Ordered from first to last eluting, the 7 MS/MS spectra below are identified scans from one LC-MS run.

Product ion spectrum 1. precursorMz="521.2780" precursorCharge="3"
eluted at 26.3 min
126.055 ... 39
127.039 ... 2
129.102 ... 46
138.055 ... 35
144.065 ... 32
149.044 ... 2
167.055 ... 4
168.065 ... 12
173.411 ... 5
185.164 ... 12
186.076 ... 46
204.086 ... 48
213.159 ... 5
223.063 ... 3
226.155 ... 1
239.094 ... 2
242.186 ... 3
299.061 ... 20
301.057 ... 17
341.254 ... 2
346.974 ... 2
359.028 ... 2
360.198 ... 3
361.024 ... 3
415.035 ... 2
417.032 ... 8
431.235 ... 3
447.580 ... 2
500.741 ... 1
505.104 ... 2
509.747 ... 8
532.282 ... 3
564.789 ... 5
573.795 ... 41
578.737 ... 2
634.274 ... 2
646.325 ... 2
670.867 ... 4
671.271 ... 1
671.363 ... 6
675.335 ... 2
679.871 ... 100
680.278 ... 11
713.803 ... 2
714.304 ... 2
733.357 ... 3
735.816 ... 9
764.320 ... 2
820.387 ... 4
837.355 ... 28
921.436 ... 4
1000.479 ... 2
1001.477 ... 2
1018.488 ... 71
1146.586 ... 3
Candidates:
1) VIKPTSSNTAQGR + O-linked sugar of composition HexNAc1 (+203.079 Da) (site open), probability 0.90
Measured neutral mass: 1560.812 Da
Ion assignments:
126.055 ... 39 ?
127.039 ... 2 ?
129.102 ... 46 ?
138.055 ... 35 HexNAc fragment
144.065 ... 32 HexNAc fragment
149.044 ... 2 ?
167.055 ... 4 ?
168.065 ... 12 HexNAc-2H2O
173.411 ... 5 ?
185.164 ... 12 a2
186.076 ... 46 HexNAc-H2O
204.086 ... 48 HexNAc
213.159 ... 5 b2
223.063 ... 3 ?
226.155 ... 1 internal KP
239.094 ... 2 ?
242.186 ... 3 internal IK
299.061 ... 20 ?
301.057 ... 17 ?
341.254 ... 2 b3
346.974 ... 2 ?
359.028 ... 2 ?
360.198 ... 3 y3
361.024 ... 3 ?
415.035 ... 2 ?
417.032 ... 8 ?
431.235 ... 3 y4
447.580 ... 2 ?
500.741 ... 1 y10-H2O++
505.104 ... 2 ?
509.747 ... 8 y10++
532.282 ... 3 y5
564.789 ... 5 y11-H2O++
573.795 ... 41 y11++
578.737 ... 2 ?
634.274 ... 2 ?
646.325 ... 2 y6
670.867 ... 4 ?
671.271 ... 1 ?
671.363 ... 6 ?
675.335 ... 2 ?
679.871 ... 100 Y0++
680.278 ... 11 ?
713.803 ... 2 ?
714.304 ... 2 ?
733.357 ... 3 y7
735.816 ... 9 ?
764.320 ... 2 ?
820.387 ... 4 y8
837.355 ... 28 ?
921.436 ... 4 y9
1000.479 ... 2 y10-H2O
1001.477 ... 2 ?
1018.488 ... 71 y10
1146.586 ... 3 y11

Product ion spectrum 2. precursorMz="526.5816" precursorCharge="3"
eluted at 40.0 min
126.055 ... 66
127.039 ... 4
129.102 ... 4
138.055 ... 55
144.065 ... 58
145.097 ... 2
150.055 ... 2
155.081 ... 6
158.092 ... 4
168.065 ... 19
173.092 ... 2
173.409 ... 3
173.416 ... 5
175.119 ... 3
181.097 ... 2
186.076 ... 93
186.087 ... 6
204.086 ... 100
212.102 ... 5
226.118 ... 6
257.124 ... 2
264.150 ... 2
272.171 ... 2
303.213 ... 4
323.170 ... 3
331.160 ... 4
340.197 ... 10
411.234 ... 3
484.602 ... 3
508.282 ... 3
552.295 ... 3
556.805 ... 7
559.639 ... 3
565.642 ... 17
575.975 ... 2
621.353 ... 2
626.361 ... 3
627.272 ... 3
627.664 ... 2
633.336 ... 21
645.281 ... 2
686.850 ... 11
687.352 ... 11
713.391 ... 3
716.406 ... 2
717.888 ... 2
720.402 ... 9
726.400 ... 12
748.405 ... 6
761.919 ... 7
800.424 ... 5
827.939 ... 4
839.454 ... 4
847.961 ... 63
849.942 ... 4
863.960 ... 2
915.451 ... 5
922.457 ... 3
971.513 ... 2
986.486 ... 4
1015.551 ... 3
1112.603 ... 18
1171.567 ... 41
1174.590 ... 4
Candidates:
1) NAADSSVPSAPR plus O-linked sugar of composition HexNAc2 (+406.159 Da), site not determined, probability 0.90
Measured neutral mass: 1576.723 Da
Ion assignments:
126.055 ... 66 ?
127.039 ... 4 ?
129.102 ... 4 ?
138.055 ... 55 HexNAc fragment
144.065 ... 58 HexNAc fragment
145.097 ... 2 ?
150.055 ... 2 ?
155.081 ... 6 ?
158.092 ... 4 a2
168.065 ... 19 HexNAc-2H2O
173.092 ... 2 ?
173.409 ... 3 ?
173.416 ... 5 ?
175.119 ... 3 y1
181.097 ... 2 ?
186.076 ... 93 HexNAc-H2O
186.087 ... 6 b2
204.086 ... 100 HexNAc
212.102 ... 5 ?
226.118 ... 6 ?
257.124 ... 2 b3
264.150 ... 2 y5++
272.171 ... 2 y2
303.213 ... 4 ?
323.170 ... 3 ?
331.160 ... 4 ?
340.197 ... 10 ?
411.234 ... 3 ?
484.602 ... 3 ?
508.282 ... 3 ?
552.295 ... 3 ?
556.805 ... 7 ?
559.639 ... 3 ?
565.642 ... 17 ?
575.975 ... 2 ?
621.353 ... 2 ?
626.361 ... 3 y6
627.272 ... 3 b7-H2O
627.664 ... 2 ?
633.336 ... 21 ?
645.281 ... 2 b7
686.850 ... 11 ?
687.352 ... 11 ?
713.391 ... 3 y7
716.406 ... 2 ?
717.888 ... 2 ?
720.402 ... 9 ?
726.400 ... 12 ?
748.405 ... 6 ?
761.919 ... 7 ?
800.424 ... 5 y8
827.939 ... 4 ?
839.454 ... 4 ?
847.961 ... 63 ?
849.942 ... 4 ?
863.960 ... 2 ?
915.451 ... 5 y9
922.457 ... 3 ?
971.513 ... 2 ?
986.486 ... 4 y10
1015.551 ... 3 ?
1112.603 ... 18 ?
1171.567 ... 41 Y0
1174.590 ... 4 ?

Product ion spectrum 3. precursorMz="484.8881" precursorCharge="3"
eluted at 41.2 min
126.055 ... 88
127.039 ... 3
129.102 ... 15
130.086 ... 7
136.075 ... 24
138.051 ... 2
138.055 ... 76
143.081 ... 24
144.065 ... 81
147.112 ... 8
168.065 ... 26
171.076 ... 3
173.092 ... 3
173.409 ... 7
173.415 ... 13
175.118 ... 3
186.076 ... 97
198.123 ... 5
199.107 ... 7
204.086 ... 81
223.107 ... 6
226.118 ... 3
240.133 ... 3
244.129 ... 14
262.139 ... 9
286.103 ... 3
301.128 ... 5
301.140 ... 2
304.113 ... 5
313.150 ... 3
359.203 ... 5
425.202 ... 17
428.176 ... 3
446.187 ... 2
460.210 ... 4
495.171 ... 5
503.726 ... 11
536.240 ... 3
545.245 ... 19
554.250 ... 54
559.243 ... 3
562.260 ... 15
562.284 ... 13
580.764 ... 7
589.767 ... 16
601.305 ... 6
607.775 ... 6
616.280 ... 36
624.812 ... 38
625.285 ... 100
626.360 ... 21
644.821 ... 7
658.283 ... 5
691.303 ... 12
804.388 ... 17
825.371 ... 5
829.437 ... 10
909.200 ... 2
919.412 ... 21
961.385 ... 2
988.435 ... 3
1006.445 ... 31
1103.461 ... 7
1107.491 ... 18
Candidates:
1) AATSDLEHYDK with O-linked sugar of composition HexNAc1 (+203.079 Da); the site is not settled, probability 0.90
Measured neutral mass: 1451.642 Da
Ion assignments:
126.055 ... 88 ?
127.039 ... 3 ?
129.102 ... 15 y1-H2O
130.086 ... 7 y1-NH3
136.075 ... 24 Y immonium
138.051 ... 2 ?
138.055 ... 76 HexNAc fragment
143.081 ... 24 b2
144.065 ... 81 HexNAc fragment
147.112 ... 8 y1
168.065 ... 26 HexNAc-2H2O
171.076 ... 3 ?
173.092 ... 3 internal AT
173.409 ... 7 ?
173.415 ... 13 ?
175.118 ... 3 ?
186.076 ... 97 HexNAc-H2O
198.123 ... 5 ?
199.107 ... 7 ?
204.086 ... 81 HexNAc
223.107 ... 6 ?
226.118 ... 3 b3-H2O
240.133 ... 3 ?
244.129 ... 14 b3
262.139 ... 9 y2
286.103 ... 3 internal TSD-H2O
301.128 ... 5 internal HY
301.140 ... 2 ?
304.113 ... 5 internal TSD
313.150 ... 3 b4-H2O
359.203 ... 5 ?
425.202 ... 17 y3
428.176 ... 3 b5-H2O
446.187 ... 2 b5
460.210 ... 4 y7++
495.171 ... 5 ?
503.726 ... 11 y8++
536.240 ... 3 ?
545.245 ... 19 ?
554.250 ... 54 y9++
559.243 ... 3 ?
562.260 ... 15 y4
562.284 ... 13 ?
580.764 ... 7 y10-H2O++
589.767 ... 16 y10++
601.305 ... 6 ?
607.775 ... 6 ?
616.280 ... 36 ?
624.812 ... 38 ?
625.285 ... 100 Y0++
626.360 ... 21 ?
644.821 ... 7 ?
658.283 ... 5 ?
691.303 ... 12 y5
804.388 ... 17 y6
825.371 ... 5 b8
829.437 ... 10 ?
909.200 ... 2 ?
919.412 ... 21 y7
961.385 ... 2 ?
988.435 ... 3 b9
1006.445 ... 31 y8
1103.461 ... 7 b10
1107.491 ... 18 y9

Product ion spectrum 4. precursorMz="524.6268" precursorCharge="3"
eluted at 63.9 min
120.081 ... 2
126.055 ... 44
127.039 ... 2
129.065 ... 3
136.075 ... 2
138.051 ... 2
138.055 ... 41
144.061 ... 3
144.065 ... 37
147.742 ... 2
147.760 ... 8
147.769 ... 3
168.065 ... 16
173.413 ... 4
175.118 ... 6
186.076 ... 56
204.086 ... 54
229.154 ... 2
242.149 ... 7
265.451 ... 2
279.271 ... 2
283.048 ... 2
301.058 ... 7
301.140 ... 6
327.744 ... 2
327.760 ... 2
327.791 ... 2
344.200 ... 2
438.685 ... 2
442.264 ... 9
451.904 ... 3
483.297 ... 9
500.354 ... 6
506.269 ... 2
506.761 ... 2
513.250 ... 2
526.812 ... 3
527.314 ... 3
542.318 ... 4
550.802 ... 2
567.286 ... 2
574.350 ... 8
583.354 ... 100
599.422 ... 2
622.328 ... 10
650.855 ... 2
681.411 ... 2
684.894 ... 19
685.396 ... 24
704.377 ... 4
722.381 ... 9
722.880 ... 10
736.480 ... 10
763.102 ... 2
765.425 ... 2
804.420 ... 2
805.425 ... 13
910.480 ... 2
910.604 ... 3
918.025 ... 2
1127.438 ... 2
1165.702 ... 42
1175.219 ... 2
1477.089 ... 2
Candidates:
1) LSTQHVVLLR + O-linked sugar of composition HexNAc2 (+406.159 Da) (site open), probability 0.90
Measured neutral mass: 1570.859 Da
Ion assignments:
120.081 ... 2 ?
126.055 ... 44 ?
127.039 ... 2 ?
129.065 ... 3 ?
136.075 ... 2 ?
138.051 ... 2 ?
138.055 ... 41 HexNAc fragment
144.061 ... 3 ?
144.065 ... 37 HexNAc fragment
147.742 ... 2 ?
147.760 ... 8 ?
147.769 ... 3 ?
168.065 ... 16 HexNAc-2H2O
173.413 ... 4 ?
175.118 ... 6 y1
186.076 ... 56 HexNAc-H2O
204.086 ... 54 HexNAc
229.154 ... 2 ?
242.149 ... 7 ?
265.451 ... 2 ?
279.271 ... 2 ?
283.048 ... 2 ?
301.058 ... 7 ?
301.140 ... 6 ?
327.744 ... 2 ?
327.760 ... 2 ?
327.791 ... 2 ?
344.200 ... 2 ?
438.685 ... 2 ?
442.264 ... 9 ?
451.904 ... 3 ?
483.297 ... 9 y8++
500.354 ... 6 y4
506.269 ... 2 ?
506.761 ... 2 ?
513.250 ... 2 ?
526.812 ... 3 y9++
527.314 ... 3 y9++ iso1
542.318 ... 4 ?
550.802 ... 2 ?
567.286 ... 2 b5
574.350 ... 8 ?
583.354 ... 100 Y0++
599.422 ... 2 y5
622.328 ... 10 ?
650.855 ... 2 ?
681.411 ... 2 ?
684.894 ... 19 Y1++
685.396 ... 24 Y1++ iso1
704.377 ... 4 ?
722.381 ... 9 ?
722.880 ... 10 ?
736.480 ... 10 y6
763.102 ... 2 ?
765.425 ... 2 b7
804.420 ... 2 ?
805.425 ... 13 ?
910.480 ... 2 ?
910.604 ... 3 ?
918.025 ... 2 ?
1127.438 ... 2 ?
1165.702 ... 42 Y0
1175.219 ... 2 ?
1477.089 ... 2 ?

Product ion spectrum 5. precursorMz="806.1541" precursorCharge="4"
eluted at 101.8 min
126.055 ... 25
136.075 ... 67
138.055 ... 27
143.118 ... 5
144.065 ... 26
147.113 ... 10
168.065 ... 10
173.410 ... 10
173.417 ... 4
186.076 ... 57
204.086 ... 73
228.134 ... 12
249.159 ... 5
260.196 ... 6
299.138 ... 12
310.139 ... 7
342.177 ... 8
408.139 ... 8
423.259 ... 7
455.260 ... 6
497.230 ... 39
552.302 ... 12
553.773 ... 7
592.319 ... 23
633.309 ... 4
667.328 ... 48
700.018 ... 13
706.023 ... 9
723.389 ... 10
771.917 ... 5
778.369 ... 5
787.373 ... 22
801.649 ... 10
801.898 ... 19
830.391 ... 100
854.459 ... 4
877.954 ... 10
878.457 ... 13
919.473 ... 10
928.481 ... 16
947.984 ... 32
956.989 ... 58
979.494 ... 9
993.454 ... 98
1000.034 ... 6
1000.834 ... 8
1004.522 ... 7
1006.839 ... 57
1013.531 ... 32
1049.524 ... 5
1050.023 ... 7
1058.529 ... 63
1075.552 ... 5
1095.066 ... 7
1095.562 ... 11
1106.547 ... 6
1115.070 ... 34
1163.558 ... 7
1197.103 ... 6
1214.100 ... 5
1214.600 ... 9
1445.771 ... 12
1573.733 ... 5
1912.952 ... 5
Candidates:
1) VQNIHPVESAKIEPPDTGLYYDEYLK, carrying O-linked sugar of composition HexNAc1 (+203.079 Da) at an undetermined site, probability 0.90
Measured neutral mass: 3220.587 Da
Ion assignments:
126.055 ... 25 ?
136.075 ... 67 Y immonium
138.055 ... 27 HexNAc fragment
143.118 ... 5 ?
144.065 ... 26 HexNAc fragment
147.113 ... 10 y1
168.065 ... 10 HexNAc-2H2O
173.410 ... 10 ?
173.417 ... 4 ?
186.076 ... 57 HexNAc-H2O
204.086 ... 73 HexNAc
228.134 ... 12 b2
249.159 ... 5 ?
260.196 ... 6 y2
299.138 ... 12 ?
310.139 ... 7 internal PPD
342.177 ... 8 b3
408.139 ... 8 internal YDE
423.259 ... 7 y3
455.260 ... 6 b4
497.230 ... 39 y7++
552.302 ... 12 y4
553.773 ... 7 y8++
592.319 ... 23 b5
633.309 ... 4 ?
667.328 ... 48 y5
700.018 ... 13 ?
706.023 ... 9 ?
723.389 ... 10 b13++
771.917 ... 5 b14++
778.369 ... 5 y13-H2O++
787.373 ... 22 y13++
801.649 ... 10 ?
801.898 ... 19 ?
830.391 ... 100 y6
854.459 ... 4 ?
877.954 ... 10 b16++
878.457 ... 13 b16++ iso1
919.473 ... 10 b17-H2O++
928.481 ... 16 b17++
947.984 ... 32 b18-H2O++
956.989 ... 58 b18++
979.494 ... 9 ?
993.454 ... 98 y7
1000.034 ... 6 ?
1000.834 ... 8 ?
1004.522 ... 7 b9
1006.839 ... 57 Y0+++
1013.531 ... 32 b19++
1049.524 ... 5 ?
1050.023 ... 7 ?
1058.529 ... 63 b10-NH3
1075.552 ... 5 b10
1095.066 ... 7 b20++
1095.562 ... 11 b20++ iso1
1106.547 ... 6 y8
1115.070 ... 34 ?
1163.558 ... 7 y9
1197.103 ... 6 ?
1214.100 ... 5 y21++
1214.600 ... 9 y21++ iso1
1445.771 ... 12 b13
1573.733 ... 5 y13
1912.952 ... 5 ?

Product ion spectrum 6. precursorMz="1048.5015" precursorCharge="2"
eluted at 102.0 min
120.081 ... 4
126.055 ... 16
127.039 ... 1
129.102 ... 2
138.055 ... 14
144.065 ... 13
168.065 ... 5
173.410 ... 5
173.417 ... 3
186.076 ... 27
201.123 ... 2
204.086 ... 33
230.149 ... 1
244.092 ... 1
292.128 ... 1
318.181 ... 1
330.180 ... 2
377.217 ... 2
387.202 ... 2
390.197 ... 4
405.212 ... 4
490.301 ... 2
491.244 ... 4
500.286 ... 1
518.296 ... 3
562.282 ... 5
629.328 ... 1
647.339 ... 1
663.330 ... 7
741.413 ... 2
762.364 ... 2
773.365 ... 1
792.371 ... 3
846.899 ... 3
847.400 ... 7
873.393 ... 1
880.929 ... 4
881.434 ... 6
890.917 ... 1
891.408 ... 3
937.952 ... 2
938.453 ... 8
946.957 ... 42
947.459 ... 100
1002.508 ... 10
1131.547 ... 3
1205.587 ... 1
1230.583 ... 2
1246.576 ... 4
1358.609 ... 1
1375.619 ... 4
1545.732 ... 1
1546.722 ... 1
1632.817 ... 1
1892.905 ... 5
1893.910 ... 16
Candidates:
1) LSFGLEDEPLETATKEN, carrying O-linked sugar of composition HexNAc1 (+203.079 Da) at an undetermined site, probability 0.90
Measured neutral mass: 2094.988 Da
Ion assignments:
120.081 ... 4 F immonium
126.055 ... 16 ?
127.039 ... 1 ?
129.102 ... 2 ?
138.055 ... 14 HexNAc fragment
144.065 ... 13 HexNAc fragment
168.065 ... 5 HexNAc-2H2O
173.410 ... 5 ?
173.417 ... 3 ?
186.076 ... 27 HexNAc-H2O
201.123 ... 2 b2
204.086 ... 33 HexNAc
230.149 ... 1 internal TK
244.092 ... 1 y2-H2O
292.128 ... 1 internal SFG
318.181 ... 1 internal FGL
330.180 ... 2 b3-H2O
377.217 ... 2 a4
387.202 ... 2 b4-H2O
390.197 ... 4 y3
405.212 ... 4 b4
490.301 ... 2 a5
491.244 ... 4 y4
500.286 ... 1 b5-H2O
518.296 ... 3 b5
562.282 ... 5 y5
629.328 ... 1 b6-H2O
647.339 ... 1 b6
663.330 ... 7 y6
741.413 ... 2 ?
762.364 ... 2 b7
773.365 ... 1 y14++
792.371 ... 3 y7
846.899 ... 3 y15++
847.400 ... 7 ?
873.393 ... 1 b8-H2O
880.929 ... 4 b16++
881.434 ... 6 b16++ iso1
890.917 ... 1 ?
891.408 ... 3 b8
937.952 ... 2 ?
938.453 ... 8 ?
946.957 ... 42 Y0++
947.459 ... 100 ?
1002.508 ... 10 y9
1131.547 ... 3 y10
1205.587 ... 1 ?
1230.583 ... 2 b11
1246.576 ... 4 y11
1358.609 ... 1 ?
1375.619 ... 4 y12
1545.732 ... 1 y14
1546.722 ... 1 y14 iso1
1632.817 ... 1 ?
1892.905 ... 5 Y0
1893.910 ... 16 ?

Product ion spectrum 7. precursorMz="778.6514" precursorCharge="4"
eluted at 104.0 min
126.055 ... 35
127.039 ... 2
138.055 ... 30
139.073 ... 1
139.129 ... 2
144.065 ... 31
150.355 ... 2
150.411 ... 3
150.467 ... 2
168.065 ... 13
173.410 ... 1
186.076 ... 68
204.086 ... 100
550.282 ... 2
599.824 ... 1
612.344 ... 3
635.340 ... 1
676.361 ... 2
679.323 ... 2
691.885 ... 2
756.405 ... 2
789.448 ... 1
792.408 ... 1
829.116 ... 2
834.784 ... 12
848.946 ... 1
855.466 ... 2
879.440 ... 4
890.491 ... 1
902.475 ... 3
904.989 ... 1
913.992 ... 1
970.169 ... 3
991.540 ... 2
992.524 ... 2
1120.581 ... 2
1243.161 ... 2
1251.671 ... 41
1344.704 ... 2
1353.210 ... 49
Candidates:
1) LNRLDKDITEAIETTISLETAR, carrying O-linked sugar of composition HexNAc3 (+609.238 Da) at an undetermined site, probability 0.90
Measured neutral mass: 3110.576 Da
Ion assignments:
126.055 ... 35 ?
127.039 ... 2 ?
138.055 ... 30 HexNAc fragment
139.073 ... 1 ?
139.129 ... 2 ?
144.065 ... 31 HexNAc fragment
150.355 ... 2 ?
150.411 ... 3 ?
150.467 ... 2 ?
168.065 ... 13 HexNAc-2H2O
173.410 ... 1 ?
186.076 ... 68 HexNAc-H2O
204.086 ... 100 HexNAc
550.282 ... 2 ?
599.824 ... 1 b10++
612.344 ... 3 b5
635.340 ... 1 b11++
676.361 ... 2 y6
679.323 ... 2 ?
691.885 ... 2 b12++
756.405 ... 2 b13++
789.448 ... 1 y7
792.408 ... 1 ?
829.116 ... 2 ?
834.784 ... 12 Y0+++
848.946 ... 1 b15-NH3++
855.466 ... 2 b7
879.440 ... 4 ?
890.491 ... 1 y8
902.475 ... 3 Y1+++
904.989 ... 1 b16-H2O++
913.992 ... 1 b16++
970.169 ... 3 ?
991.540 ... 2 y9
992.524 ... 2 ?
1120.581 ... 2 y10
1243.161 ... 2 ?
1251.671 ... 41 b11-H2O
1344.704 ... 2 ?
1353.210 ... 49 Y1++

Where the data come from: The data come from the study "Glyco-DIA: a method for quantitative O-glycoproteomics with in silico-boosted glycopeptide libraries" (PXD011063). The sample derives from Homo sapiens. The proteins had been digested by trypsin. Which instrument and fragmentation? Orbitrap Fusion and HCD.